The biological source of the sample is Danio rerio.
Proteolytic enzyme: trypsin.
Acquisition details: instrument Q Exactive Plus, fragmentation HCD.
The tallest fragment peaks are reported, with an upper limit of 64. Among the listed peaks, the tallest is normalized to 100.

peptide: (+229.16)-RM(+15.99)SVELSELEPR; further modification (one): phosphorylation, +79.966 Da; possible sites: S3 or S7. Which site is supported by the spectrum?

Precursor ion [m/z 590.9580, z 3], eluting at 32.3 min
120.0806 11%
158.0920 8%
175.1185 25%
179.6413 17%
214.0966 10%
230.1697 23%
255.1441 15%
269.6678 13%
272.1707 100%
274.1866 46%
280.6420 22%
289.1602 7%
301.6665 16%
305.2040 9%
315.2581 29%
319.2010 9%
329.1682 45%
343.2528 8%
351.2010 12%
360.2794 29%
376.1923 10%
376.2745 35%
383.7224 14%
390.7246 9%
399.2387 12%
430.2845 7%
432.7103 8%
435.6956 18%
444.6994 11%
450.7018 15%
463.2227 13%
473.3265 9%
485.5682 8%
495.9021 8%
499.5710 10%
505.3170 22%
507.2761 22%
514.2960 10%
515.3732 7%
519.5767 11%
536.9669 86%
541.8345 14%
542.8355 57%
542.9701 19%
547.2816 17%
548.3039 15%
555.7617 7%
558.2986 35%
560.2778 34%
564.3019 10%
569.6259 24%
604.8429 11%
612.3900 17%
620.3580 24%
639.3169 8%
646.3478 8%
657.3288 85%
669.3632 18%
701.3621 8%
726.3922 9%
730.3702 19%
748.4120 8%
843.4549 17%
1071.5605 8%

The ions y6 at 730.3702, y7 at 843.4549 and y9 at 1071.5605 fit S3 and not S7. S3 is the site: (+229.16)-RM(+15.99)S(+79.97)VELSELEPR.

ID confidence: 99%
Annotated peaks:
- y1-NH3, 158.0920
- y1, 175.1185
- intact tag, 230.1697
- y2-NH3, 255.1441
- y2, 272.1707
- b3-H3PO4(2+), 301.6665
- b4-H3PO4(2+), 351.2010
- y4, 514.2960
- b7-H2O(2+), 555.7617
- precursor-H3PO4(3+), 558.2986
- precursor-CH4SO(3+), 569.6259
- b10-H3PO4(2+), 701.3621
- y6, 730.3702
- y7, 843.4549
- y9, 1071.5605